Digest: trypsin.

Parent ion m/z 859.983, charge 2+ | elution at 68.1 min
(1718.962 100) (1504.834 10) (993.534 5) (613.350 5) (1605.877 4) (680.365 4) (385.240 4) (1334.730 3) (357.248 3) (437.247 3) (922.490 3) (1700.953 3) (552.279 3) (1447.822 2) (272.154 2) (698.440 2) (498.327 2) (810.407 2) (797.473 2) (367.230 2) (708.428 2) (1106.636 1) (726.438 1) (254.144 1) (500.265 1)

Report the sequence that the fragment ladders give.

The 2+ precursor ion, m/z 859.983, has neutral mass 1717.951 Da.

y ions, from the C-terminus, starting at water plus a proton (19.018):
y? 437.247: +418.229 = an unresolved gap
y? 552.279: +115.032 = D
y? 680.365: +128.086 = K
y? 922.490: +242.125 = a mass that would fit E + L/I, or K + N
y? 993.534: +71.044 = A
y? 1106.636: +113.102 = L/I
y? 1334.730: +228.094 = a mass that would fit D + L/I, or E + V, or M + P, or N + N
y? 1447.822: +113.092 = L/I
y? 1504.834: +57.012 = G
y? 1605.877: +101.043 = T
The whole peptide (MH+) lies 113.08 above the last y ion, matching L/I

Reading from the N-terminal end, the b series starts at a proton (1.007):
b? 385.240: +384.233 = an unresolved gap
b? 498.327: +113.087 = L/I
b? 613.350: +115.023 = D
b? 726.438: +113.088 = L/I
b? 797.473: +71.035 = A

Result: LTGLLDLA(242.125 Da)KD(418.229 Da), incomplete where a mass is shown. Any L could be I.

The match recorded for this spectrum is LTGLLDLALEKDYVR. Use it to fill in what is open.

242.125: LE, 242.127 by calculation
418.229: YVR, 418.233 by calculation
Total: 1717.961 Da calculated, 1717.951 Da from the precursor.

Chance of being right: 99%
Peaks accounted for:
  357.25 a4
  367.23 b4-H2O
  385.24 b4
  437.25 y3
  498.33 b5
  552.28 y4
  613.35 b6
  680.37 y5
  698.44 a7
  708.43 b7-H2O
  726.44 b7
  797.47 b8
  922.49 y7
  993.53 y8
  1106.64 y9
  1334.73 y11
  1447.82 y12
  1504.83 y13
  1605.88 y14
  1718.96 parent